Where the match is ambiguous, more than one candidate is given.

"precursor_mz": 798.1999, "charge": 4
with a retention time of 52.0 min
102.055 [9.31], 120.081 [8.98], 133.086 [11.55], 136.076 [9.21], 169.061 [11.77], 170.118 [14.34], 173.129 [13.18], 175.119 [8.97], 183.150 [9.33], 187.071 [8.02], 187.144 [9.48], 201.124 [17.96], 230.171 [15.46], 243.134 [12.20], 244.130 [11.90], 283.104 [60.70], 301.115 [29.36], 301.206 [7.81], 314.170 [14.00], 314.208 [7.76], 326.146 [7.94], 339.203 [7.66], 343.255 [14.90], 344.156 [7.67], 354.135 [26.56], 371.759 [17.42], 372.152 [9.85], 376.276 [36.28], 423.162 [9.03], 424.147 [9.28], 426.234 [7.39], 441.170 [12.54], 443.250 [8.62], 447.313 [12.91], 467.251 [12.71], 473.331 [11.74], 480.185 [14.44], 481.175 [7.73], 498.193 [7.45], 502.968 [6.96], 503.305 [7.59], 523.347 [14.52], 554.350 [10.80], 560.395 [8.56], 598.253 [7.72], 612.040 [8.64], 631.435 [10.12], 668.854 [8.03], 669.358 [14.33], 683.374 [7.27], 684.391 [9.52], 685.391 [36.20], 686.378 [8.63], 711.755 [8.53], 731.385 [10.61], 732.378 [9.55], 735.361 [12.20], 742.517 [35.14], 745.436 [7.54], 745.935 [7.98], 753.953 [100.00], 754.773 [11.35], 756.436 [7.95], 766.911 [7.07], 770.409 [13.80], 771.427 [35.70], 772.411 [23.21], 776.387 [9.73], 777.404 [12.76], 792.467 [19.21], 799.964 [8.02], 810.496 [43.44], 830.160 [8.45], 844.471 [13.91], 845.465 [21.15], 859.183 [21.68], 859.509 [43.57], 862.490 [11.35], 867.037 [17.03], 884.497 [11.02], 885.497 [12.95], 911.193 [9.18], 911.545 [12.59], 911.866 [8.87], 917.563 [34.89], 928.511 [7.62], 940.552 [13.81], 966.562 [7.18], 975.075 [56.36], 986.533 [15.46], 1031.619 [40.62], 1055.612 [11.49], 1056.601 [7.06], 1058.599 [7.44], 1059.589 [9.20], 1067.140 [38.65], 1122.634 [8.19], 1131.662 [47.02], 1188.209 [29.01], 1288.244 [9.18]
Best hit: EGNASGVSLLEALDTILPPTRPTDK(+229.16)PLR [0.99]
Molecular formula: C137[13C]4H238N37[15N]O45
Calculated mass: 3188.7608 Da
Mass error: +3.0 ppm
Cleavages seen: 17 of 27
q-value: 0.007
Measured neutral mass: 3188.770 Da
Order not fixed by the main ion series: E1-G2, G6-V7, P18-D24, K25-L27
Annotated peaks: a1 102.055 | b2-H2O 169.061 | internal SL-CO 173.129 | y1 175.119 | b2 187.071 | internal SL 201.124 | whole tag 230.171 | internal LE 243.134 | internal SGV 244.130 | b3-H2O 283.104 | b3 301.115 | internal LEA 314.170 | internal SLL 314.208 | a4 344.156 | b4-H2O 354.135 | y4(2+) 371.759 | b4 372.152 | b5-H2O 441.170 | internal SLLE 443.250 | b6-H2O 498.193 | y11(3+) 502.968 | y11(3+) M+1 503.305 | b7-NH3 598.253 | y14(3+) 612.040 | y17(3+) 711.755 | y4 742.517 | y11-NH3(2+) 745.436 | y11-NH3(2+) M+1 745.935 | y11(2+) 753.953 | y18(3+) 754.773 | y19(3+) 792.467 | y12(2+) 810.496 | y20(3+) 830.160 | y21(3+) 859.183 | y13(2+) 867.037 | y23(3+) 911.193 | y14(2+) 917.563 | y15-NH3(2+) 966.562 | y15(2+) 975.075 | y16(2+) 1031.619 | y17(2+) 1067.140 | y18-H2O(2+) 1122.634 | y18(2+) 1131.662 | y19(2+) 1188.209 | y21(2+) 1288.244

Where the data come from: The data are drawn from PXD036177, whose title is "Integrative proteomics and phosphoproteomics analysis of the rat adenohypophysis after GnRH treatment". Sample source (organism): Rattus norvegicus. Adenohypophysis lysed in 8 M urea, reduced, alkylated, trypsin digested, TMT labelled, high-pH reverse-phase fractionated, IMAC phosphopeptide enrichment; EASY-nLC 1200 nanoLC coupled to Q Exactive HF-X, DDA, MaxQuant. Sample details: material: adenohypophysis; multiplexed conditions: negative control and GnRH (gonadorelin) treated. The enzyme used for digestion was trypsin. Fragment ions were generated by HCD.